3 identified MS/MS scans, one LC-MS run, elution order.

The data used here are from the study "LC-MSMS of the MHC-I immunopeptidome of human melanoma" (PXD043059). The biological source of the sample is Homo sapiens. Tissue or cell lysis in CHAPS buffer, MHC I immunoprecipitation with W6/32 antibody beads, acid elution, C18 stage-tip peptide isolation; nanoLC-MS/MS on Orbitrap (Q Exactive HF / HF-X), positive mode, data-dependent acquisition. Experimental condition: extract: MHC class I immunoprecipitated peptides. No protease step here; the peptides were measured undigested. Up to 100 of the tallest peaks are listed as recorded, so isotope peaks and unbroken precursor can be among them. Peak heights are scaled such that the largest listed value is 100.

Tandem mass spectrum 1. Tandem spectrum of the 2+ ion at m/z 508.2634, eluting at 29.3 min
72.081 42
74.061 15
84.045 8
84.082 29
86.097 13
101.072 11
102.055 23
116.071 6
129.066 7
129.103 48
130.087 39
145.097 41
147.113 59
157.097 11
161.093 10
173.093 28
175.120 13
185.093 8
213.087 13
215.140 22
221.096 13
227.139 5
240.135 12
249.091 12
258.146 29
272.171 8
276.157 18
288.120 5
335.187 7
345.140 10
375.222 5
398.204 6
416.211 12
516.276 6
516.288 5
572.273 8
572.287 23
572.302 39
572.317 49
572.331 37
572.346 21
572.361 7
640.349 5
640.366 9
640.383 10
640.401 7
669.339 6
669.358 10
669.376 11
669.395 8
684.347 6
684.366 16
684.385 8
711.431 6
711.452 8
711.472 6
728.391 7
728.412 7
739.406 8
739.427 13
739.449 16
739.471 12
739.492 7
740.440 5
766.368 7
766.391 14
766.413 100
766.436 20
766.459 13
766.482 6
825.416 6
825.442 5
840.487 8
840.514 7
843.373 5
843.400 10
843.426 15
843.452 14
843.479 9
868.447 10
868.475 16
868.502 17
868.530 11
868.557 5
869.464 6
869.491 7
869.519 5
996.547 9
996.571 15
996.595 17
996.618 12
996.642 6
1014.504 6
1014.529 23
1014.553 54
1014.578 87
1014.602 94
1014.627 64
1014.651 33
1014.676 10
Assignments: 572.317 (y5) | 72.081 (imm. V) | 145.097 (a2) | 173.093 (b2) | 843.426 (y8) | 74.061 (a1) | 175.120 (y1) | 345.140 (b4) | 728.412 (y7) | 825.416 (y8-H2O) | 288.120 (b3)
Assignment: TADGVPVNSR - good, 90%
Modified residues: none
Formula: C41H70N14O16
Neutral mass: 1014.512 Da

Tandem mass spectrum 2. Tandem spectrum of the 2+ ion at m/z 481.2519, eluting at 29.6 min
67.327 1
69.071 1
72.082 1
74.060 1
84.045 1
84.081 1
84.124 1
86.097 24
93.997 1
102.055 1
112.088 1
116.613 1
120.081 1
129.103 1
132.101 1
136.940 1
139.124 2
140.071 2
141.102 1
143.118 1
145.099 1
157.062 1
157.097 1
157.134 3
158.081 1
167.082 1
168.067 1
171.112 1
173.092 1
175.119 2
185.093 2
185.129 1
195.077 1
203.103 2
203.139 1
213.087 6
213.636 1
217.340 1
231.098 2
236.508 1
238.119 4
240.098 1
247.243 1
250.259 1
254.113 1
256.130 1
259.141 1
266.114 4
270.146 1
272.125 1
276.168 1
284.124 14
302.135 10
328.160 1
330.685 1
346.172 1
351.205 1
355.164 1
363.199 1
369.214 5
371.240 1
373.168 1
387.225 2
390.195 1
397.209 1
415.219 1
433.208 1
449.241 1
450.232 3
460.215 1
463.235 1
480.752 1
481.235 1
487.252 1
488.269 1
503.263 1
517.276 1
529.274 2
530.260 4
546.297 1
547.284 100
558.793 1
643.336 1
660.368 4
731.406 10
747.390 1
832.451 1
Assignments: 547.284 (y5) | 86.097 (imm. L/I) | 284.124 (b3-H2O) | 302.135 (b3) | 731.406 (y7) | 213.087 (b2-H2O) | 369.214 (int AIPS) | 660.368 (y6) | 530.260 (y5-NH3) | 450.232 (y4) | 157.134 (int AI-CO) | 185.093 (int PS) | 529.274 (y5-H2O) | 175.119 (y1) | 203.103 (a2) | 231.098 (b2) | 387.225 (a4) | 363.199 (y3) | 102.055 (a1) | 173.092 (int TA) | 346.172 (y3-NH3) | 397.209 (b4-H2O) | 415.219 (b4) | 259.141 (y2-NH3) | 254.113 (int PSS-H2O) | 112.088 (imm. R-NH3) | 832.451 (y8) | 84.045 (imm. E-H2O) | 643.336 (y6-NH3) | 167.082 (int PS-H2O) | 433.208 (y4-NH3) | 272.125 (int PSS) | 145.099 (int TA-CO) | 330.685 (y6++) | 276.168 (y2) | 185.129 (int AI) | 157.097 (int PS-CO) | 74.060 (imm. T)
Assignment: ETAIPSSTR - firm, 99%
Modified residues: none
Formula: C39H68N12O16
Neutral mass: 960.489 Da

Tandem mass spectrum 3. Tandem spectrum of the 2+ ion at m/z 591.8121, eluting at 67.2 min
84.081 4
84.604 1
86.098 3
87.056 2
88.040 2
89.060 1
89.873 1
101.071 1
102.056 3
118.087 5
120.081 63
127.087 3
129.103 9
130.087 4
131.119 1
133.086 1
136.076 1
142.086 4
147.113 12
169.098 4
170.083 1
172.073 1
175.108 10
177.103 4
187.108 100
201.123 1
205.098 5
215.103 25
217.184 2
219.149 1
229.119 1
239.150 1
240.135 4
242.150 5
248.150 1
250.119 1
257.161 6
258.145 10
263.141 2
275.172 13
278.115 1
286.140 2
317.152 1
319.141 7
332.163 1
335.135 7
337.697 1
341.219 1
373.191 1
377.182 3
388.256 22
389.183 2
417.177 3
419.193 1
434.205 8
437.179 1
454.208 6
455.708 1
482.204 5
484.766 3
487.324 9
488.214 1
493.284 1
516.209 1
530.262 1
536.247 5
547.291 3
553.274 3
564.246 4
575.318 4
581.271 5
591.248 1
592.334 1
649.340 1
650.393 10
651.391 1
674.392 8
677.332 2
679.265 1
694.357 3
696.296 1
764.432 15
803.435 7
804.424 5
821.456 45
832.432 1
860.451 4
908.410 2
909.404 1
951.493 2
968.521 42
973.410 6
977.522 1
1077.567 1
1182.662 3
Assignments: 187.108 (a2) | 120.081 (imm. F) | 821.456 (y7) | 968.521 (y8) | 215.103 (b2) | 388.256 (y3) | 764.432 (y6) | 275.172 (y2) | 147.113 (y1) | 258.145 (y2-NH3) | 650.393 (y5) | 129.103 (y1-H2O) | 487.324 (y4) | 434.205 (int GNYV) | 335.135 (int GNY) | 319.141 (int FGN) | 257.161 (y2-H2O) | 205.098 (int FG) | 242.150 (int IQ) | 482.204 (int FGNY) | 804.424 (y7-NH3) | 177.103 (int FG-CO) | 84.081 (imm. K-NH3) | 130.087 (y1-NH3) | 377.182 (int NYV) | 86.098 (imm. L/I) | 484.766 (y8++) | 88.040 (a1) | 87.056 (imm. N) | 951.493 (y8-NH3) | 263.141 (int YV) | 136.076 (imm. Y) | 516.209 (b5-NH3) | 341.219 (int VIQ) | 278.115 (int NY) | 250.119 (int NY-CO) | 101.071 (imm. Q) | 172.073 (int GN) | 419.193 (b4) | 696.296 (b6) | 651.391 (y5 iso1)
Assignment: DVFGNYVIQK - firm, 99%
Modified residues: none
Formula: C55H83N13O16
Neutral mass: 1181.610 Da